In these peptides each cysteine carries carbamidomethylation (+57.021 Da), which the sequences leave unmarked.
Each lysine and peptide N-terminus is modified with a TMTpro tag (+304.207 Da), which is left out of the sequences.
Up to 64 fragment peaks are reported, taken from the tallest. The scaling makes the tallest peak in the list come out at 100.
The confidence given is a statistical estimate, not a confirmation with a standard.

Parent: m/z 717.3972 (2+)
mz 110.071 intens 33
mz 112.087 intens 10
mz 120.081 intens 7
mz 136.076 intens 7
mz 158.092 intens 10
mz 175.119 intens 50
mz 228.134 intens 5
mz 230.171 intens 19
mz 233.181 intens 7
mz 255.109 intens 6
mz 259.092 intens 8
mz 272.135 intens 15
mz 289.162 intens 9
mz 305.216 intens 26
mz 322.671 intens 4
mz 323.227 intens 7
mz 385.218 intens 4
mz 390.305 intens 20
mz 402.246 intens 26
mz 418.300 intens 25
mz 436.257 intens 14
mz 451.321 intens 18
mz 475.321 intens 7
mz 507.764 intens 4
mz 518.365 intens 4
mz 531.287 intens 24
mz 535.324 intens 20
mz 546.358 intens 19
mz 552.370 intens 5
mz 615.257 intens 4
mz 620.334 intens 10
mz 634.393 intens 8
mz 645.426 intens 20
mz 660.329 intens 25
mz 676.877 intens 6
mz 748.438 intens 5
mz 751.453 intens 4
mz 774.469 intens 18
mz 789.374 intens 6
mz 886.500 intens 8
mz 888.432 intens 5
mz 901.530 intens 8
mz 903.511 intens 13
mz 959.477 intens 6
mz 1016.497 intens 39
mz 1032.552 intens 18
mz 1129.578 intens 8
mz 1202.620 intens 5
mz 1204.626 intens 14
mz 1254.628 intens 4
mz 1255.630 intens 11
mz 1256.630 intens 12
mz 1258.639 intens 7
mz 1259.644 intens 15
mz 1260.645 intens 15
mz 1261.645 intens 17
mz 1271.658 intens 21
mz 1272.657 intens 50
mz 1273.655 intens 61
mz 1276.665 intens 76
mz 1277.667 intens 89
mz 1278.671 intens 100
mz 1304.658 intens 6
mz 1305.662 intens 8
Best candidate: IGAVEEELNR
ID confidence: 0.99
Modifications: only the fixed ones
Monoisotopic mass: 1432.7846 Da
Backbone bonds with an ion: 9 of 9
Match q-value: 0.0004
Taxon: Homo sapiens
Peak assignments: y1 175.12, y2 289.16, y3 402.25, y4 531.29, y5 660.33, y6 789.37, y7 888.43, y8 959.48, y9 1016.50, b1 418.30, b2 475.32, b3 546.36, b4 645.43, b5 774.47, b6 903.51, b7 1032.55, y1-NH3 158.09, y2-NH3 272.14, y3-NH3 385.22, a1 390.31, a3 518.37, int GAV 228.13, immonium R-NH3 112.09, tag ion 305.22

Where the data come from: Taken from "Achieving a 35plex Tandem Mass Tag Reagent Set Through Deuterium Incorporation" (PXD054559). Sampled organism(s): Homo sapiens. The peptides result from digestion with trypsin. Fragmentation: HCD.